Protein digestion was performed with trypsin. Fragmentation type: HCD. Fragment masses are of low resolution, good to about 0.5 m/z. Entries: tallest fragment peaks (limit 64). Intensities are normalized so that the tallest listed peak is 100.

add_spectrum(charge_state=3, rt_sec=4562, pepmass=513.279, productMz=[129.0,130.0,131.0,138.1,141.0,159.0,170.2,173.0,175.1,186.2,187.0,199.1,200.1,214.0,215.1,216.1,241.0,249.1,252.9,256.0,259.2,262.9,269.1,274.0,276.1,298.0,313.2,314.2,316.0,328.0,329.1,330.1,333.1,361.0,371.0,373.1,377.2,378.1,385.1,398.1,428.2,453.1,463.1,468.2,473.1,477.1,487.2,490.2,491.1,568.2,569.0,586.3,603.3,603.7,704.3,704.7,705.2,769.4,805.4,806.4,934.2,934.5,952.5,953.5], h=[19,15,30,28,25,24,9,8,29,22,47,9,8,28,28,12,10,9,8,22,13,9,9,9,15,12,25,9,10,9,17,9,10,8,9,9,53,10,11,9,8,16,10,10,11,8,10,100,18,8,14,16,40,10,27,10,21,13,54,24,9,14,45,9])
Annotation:
mz,ion
175.1,y1+ +R
276.1,y2+ +T
377.2,y3+ +T
490.2,y4+ +L
603.3,y5+ +I
704.3,y6+ +T
805.4,y7+ +T
952.5,y8+ +F
159.0,b2+ +GT
274.0,b3+ +D
373.1,b4+ +V
187.0,b4++
487.2,b5+ +N
141.0,b2-H2O+
568.2,b6-H2O+
131.0,a2+
586.3,b6+ or y5-NH3+
378.1,y3+ iso1
491.1,y4+ iso1
806.4,y7+ iso1
953.5,y8+ iso1
Rank 1: GTDVNVFTTILTTR
Confidence: firm, 99%
Lower-ranked matches: none
Formula: C67H112N18O23
Monoisotopic mass: 1536.8148 Da
Intensity explained: 52%
Bonds covered: 12 of 13
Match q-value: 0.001
Observed mass: 1536.815 Da
Residues whose order the peaks leave open: G1-T2